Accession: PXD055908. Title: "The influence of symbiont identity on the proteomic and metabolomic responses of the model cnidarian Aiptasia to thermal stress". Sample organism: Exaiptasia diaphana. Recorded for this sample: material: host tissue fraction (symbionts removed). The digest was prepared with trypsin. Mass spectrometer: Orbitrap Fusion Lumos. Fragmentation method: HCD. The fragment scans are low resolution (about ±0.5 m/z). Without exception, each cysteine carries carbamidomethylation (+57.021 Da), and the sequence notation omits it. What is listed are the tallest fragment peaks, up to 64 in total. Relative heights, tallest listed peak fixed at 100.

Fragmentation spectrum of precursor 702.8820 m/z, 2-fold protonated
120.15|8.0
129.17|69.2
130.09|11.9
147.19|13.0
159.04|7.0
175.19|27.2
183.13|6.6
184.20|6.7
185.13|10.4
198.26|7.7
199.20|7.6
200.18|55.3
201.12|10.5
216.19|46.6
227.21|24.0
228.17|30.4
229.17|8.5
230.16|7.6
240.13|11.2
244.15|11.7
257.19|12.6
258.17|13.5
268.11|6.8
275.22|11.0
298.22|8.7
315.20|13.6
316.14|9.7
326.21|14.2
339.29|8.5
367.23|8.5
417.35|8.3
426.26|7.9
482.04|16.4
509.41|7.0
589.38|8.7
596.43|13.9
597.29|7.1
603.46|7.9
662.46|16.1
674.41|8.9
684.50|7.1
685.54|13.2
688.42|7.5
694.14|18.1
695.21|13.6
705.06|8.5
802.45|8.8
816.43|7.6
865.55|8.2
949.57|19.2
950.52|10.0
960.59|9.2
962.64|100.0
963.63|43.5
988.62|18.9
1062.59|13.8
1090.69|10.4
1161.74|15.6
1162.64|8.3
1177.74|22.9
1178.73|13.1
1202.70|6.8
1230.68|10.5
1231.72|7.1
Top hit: SRVIFQQEIER
Probability: 0.99
Other possibilities: none found
Formula: C61H101N19O19; Theoretical neutral mass: 1403.7521 Da; Error: -1.9 ppm; Intensity explained: 32%; Measured neutral mass: 1403.749 Da; Order not shown by the fragments: S1-R2, Q7-E8, I9-E10
Assignments: {"120.15": "immonium F", "175.19": "y1", "216.19": "a2", "227.21": "b2-NH3", "244.15": "b2", "315.20": "a3", "326.21": "b3-NH3", "417.35": "y3", "603.46": "b5", "674.41": "y5", "694.14": "precursor-H2O++", "802.45": "y6", "949.57": "y7", "950.52": "y7 iso1", "960.59": "a8", "988.62": "b8", "1062.59": "y8", "1161.74": "y9", "1162.64": "y9 iso1", "1202.70": "a10", "1230.68": "b10", "1231.72": "b10 iso1"}